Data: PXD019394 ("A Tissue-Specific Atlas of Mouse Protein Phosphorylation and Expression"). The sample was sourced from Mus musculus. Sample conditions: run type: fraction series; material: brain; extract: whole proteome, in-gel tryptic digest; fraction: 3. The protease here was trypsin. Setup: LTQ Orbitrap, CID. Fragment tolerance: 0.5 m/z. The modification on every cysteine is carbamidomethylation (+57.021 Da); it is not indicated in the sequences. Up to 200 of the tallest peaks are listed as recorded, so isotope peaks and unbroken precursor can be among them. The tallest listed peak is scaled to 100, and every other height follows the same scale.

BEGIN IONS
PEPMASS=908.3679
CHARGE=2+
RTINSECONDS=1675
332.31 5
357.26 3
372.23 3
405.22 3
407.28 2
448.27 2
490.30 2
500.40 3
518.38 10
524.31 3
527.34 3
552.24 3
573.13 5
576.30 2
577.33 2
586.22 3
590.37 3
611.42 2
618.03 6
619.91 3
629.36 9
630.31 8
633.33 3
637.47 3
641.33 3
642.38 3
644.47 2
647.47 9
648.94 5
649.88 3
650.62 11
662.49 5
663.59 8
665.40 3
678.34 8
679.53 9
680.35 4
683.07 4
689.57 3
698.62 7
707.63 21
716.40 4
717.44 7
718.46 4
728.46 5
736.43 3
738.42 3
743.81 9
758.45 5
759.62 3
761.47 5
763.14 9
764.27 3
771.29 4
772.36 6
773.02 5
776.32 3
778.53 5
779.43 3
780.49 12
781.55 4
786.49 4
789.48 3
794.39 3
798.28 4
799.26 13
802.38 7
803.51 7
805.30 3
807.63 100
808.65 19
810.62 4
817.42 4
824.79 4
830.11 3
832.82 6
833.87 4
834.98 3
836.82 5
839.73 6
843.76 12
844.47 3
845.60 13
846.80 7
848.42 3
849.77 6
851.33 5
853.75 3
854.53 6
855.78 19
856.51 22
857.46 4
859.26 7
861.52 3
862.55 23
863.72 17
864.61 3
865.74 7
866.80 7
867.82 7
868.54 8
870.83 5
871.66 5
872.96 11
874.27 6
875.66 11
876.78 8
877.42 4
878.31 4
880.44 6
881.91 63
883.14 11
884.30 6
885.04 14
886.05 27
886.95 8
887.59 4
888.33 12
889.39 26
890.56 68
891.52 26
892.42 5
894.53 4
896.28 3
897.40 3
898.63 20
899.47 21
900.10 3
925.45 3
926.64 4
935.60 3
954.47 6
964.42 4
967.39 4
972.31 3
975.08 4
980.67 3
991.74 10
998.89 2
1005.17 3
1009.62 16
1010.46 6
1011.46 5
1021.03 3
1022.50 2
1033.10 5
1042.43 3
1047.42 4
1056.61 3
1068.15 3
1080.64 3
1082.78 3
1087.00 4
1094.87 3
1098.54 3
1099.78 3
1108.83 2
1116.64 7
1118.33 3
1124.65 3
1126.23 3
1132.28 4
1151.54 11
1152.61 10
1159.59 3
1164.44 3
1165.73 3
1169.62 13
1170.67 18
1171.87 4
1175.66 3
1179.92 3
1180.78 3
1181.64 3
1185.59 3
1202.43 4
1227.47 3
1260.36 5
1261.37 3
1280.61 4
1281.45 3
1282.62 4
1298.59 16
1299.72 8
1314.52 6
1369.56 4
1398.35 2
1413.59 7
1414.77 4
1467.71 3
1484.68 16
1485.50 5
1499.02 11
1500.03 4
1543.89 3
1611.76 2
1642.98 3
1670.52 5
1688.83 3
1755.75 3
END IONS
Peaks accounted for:
- y3 +GKK, 332.31
- y6 +EAD, 647.47
- y8 +SQ, 862.55
- y9 +F, 1009.62
- y10 +C, 1169.62
- y12++ +DE, 707.63
- y14++ +AE, 807.63
- b8, 954.47
- b12, 1369.56
- b13 +D, 1484.68
- y7-NH3, 758.45
- y8-NH3, 845.60
- y13-H2O++, 763.14
- b6-H2O, 629.36
- b10-H2O, 1151.54
- a5, 490.30
- y5 or b5, 518.38
- b11 or y11, 1298.59
- parent-H2O++, 899.47
- y7-NH3 iso1, 759.62
- y8-NH3 iso1, 846.80
- y9 iso1, 1010.46
- b13 iso1, 1485.50
Candidate: SDAEDECFSQEADGKK
Reliability: almost certain, 99%
Precursor mass error: -2.9 ppm
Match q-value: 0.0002
Protein: Phosphatidylinositol 4-kinase alpha (Pi4ka, E9Q3L2)
Protein positions: 1829-1844
Protein's organism: Mus musculus
Observed mass: 1814.721 Da